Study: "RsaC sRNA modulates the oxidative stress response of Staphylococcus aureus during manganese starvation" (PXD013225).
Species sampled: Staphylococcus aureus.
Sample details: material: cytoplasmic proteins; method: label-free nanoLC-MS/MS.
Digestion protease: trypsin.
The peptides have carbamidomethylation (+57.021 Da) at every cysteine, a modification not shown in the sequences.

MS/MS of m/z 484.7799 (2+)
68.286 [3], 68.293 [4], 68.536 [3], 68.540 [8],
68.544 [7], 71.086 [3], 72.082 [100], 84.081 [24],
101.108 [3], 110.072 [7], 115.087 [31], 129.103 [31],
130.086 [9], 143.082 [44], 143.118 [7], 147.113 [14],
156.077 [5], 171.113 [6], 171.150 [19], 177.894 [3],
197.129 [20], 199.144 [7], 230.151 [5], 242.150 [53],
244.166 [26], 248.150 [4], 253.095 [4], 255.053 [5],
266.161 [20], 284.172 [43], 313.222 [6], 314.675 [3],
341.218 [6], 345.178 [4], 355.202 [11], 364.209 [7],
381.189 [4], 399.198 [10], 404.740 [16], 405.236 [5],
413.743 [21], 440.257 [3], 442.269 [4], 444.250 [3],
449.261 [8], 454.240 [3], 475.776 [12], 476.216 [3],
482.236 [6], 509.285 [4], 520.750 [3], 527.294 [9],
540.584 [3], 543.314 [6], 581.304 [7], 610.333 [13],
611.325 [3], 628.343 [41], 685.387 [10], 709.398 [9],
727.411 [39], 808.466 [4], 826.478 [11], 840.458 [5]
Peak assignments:
147.113,y1 +K
284.172,y2 +H
399.198,y3 +D
527.294,y4 +K
628.343,y5 +T
314.675,y5²⁺
727.411,y6 +V
364.209,y6²⁺
826.478,y7 +V
413.743,y7²⁺
449.261,y8²⁺ +A
143.082,b2 +AA
242.150,b3 +V
341.218,b4 +V
442.269,b5 +T
685.387,b7 +KD
129.103,y1-H2O
130.086,y1-NH3
266.161,y2-H2O
381.189,y3-H2O
509.285,y4-H2O
610.333,y5-H2O
709.398,y6-H2O
355.202,y6-H2O²⁺
808.466,y7-H2O
404.740,y7-H2O²⁺
440.257,y8-H2O²⁺
115.087,a2
313.222,a4
475.776,parent-H2O²⁺
143.118,internal AV-CO
171.113,internal AV
171.150,internal VV-CO
199.144,internal VV
230.151,internal TK
253.095,internal DH
345.178,internal TKD
482.236,internal TKDH
72.082,imm. V
84.081,imm. K-NH3
101.108,imm. K
110.072,imm. H
Shortlist: {"AAVVTKDHK": "near certain, 99%"}
PTMs: none | Elemental formula: C42H73N13O13 | Monoisotopic mass: 967.5451 Da | Intensity explained: 84% | Cleavages seen: 8 of 8 | Protein match: Alcohol dehydrogenase (adh, Q99W07) | Residues: 3-11 | Organism: Staphylococcus aureus | Neutral mass: 967.545 Da | Residues the ladder does not order: none